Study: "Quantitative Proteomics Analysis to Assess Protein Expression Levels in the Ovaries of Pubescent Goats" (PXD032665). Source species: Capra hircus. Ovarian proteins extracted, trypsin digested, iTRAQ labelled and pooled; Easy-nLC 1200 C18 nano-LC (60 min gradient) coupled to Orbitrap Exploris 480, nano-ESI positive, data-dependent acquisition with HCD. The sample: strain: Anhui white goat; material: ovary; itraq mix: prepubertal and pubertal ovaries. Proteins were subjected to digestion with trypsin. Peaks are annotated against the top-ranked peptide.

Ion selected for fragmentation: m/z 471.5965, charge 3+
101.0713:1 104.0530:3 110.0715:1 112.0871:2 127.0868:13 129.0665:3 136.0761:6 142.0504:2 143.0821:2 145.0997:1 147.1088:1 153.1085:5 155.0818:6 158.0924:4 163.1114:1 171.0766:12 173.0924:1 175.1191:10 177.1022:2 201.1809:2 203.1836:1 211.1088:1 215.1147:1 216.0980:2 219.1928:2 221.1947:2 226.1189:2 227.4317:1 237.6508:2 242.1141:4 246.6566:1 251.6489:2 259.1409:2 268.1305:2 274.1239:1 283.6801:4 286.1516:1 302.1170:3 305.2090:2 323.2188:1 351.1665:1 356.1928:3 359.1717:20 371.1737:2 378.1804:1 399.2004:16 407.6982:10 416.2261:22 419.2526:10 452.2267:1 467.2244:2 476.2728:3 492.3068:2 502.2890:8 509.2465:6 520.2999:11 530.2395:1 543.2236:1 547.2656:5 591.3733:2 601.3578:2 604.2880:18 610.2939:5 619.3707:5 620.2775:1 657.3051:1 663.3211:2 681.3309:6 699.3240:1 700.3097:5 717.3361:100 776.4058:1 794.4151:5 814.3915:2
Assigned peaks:
175.1191	y1 +R
452.2267	y4 +GYG
509.2465	y5 +G
610.2939	y6 +T
681.3309	y7 +A
794.4151	y8 +I
419.2526	b1 +[+304.2054]-N
520.2999	b2 +T
619.3707	b3 +V
158.0924	y1-NH3
215.1147	y2-NH3
378.1804	y3-NH3
663.3211	y7-H2O
776.4058	y8-H2O
502.2890	b2-H2O
601.3578	b3-H2O
492.3068	a2
591.3733	a3
216.0980	internal-TGG
112.0871	immonium R-NH3
136.0761	immonium Y
ID: [+304.2054]-NTVIATGGYGR - 99%
Mods: an iTRAQ 8-plex tag on the N-terminus
Theoretical neutral mass: 1411.7726 Da
Explained intensity: 23%
Measured neutral mass: 1411.768 Da
Order not fixed by the main ion series: G8-G10